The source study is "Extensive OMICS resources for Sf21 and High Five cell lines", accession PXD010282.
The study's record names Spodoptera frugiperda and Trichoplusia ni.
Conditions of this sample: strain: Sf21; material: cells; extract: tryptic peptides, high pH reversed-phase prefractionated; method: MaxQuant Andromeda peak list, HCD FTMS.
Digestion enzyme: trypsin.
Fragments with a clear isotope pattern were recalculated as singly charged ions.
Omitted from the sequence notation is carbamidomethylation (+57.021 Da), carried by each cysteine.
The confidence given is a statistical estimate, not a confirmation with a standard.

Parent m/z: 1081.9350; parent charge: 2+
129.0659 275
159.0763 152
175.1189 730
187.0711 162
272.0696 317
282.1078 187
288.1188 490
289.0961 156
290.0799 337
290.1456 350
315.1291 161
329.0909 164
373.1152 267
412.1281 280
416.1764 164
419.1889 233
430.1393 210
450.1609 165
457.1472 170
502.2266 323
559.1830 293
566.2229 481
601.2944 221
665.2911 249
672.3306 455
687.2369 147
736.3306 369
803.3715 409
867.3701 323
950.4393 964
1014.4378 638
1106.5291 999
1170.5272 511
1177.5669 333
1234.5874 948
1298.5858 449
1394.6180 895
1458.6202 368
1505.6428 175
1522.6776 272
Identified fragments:
mz,ion
175.1189,y1 +R
290.1456,y2 +D
419.1889,y3 +E
566.2229,y4 +M[+15.9949]
665.2911,y5 +V
736.3306,y6 +A
867.3701,y7 +M
1014.4378,y8 +F
1170.5272,y10 +GV
1298.5858,y12 +GA
1458.6202,y13 +C
290.0799,b2 +EC
502.2266,y4-CH4SO
601.2944,y5-CH4SO
672.3306,y6-CH4SO
803.3715,y7-CH4SO
950.4393,y8-CH4SO
1106.5291,y10-CH4SO
1177.5669,y11-CH4SO
1234.5874,y12-CH4SO
1394.6180,y13-CH4SO
1522.6776,y14-CH4SO
272.0696,b2-H2O
373.1152,b3-H2O
430.1393,b4-H2O
559.1830,b5-H2O
687.2369,b6-H2O
129.0659,int GA
159.0763,int TG
187.0711,int GE
288.1188,int TGE
289.0961,int QC
315.1291,int GEQ
416.1764,int TGEQ
Candidate: ECTGEQCGAGVFMAVM[+15.9949]EDR [confident]
Modified residues: oxidation on M16 | Precursor mass error: +0.8 ppm | Intensity explained: 92% | Cleavages seen: 12 of 18